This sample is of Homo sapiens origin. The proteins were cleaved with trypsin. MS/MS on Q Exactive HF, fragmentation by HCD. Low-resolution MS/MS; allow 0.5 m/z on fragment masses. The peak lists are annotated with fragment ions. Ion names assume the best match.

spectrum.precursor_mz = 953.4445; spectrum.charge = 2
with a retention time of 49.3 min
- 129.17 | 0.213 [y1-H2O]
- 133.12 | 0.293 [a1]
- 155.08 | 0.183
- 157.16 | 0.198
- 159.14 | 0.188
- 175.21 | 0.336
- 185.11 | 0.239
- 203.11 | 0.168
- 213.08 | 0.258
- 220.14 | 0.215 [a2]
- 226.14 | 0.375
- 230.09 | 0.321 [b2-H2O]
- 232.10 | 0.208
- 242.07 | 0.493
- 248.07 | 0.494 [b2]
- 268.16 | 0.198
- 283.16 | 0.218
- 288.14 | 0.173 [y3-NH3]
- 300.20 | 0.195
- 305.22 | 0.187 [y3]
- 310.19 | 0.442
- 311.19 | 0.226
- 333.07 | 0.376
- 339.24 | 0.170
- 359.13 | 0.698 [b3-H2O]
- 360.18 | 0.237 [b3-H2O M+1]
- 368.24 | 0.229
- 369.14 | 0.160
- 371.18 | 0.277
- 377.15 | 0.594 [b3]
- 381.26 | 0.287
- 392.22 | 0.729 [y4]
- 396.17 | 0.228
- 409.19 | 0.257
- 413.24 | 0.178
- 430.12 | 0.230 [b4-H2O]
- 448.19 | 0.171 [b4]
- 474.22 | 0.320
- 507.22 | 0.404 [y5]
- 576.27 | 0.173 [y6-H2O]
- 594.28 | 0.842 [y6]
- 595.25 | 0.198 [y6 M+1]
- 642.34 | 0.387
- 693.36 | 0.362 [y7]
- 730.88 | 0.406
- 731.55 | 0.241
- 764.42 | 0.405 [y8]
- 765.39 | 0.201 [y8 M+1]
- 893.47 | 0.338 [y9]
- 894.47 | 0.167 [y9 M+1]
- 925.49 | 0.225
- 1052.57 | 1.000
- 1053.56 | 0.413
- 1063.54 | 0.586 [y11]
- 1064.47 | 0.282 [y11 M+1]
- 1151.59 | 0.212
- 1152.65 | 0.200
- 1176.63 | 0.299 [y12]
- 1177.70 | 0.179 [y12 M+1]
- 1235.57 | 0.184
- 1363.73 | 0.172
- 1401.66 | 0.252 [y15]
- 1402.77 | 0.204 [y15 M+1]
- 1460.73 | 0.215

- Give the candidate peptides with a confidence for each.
  #1 C(+57.02)SEAGPGALGLEAVSDSGTK [99%]

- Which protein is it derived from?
  Filamin-B (FLNB, O75369), residues 1158 to 1177.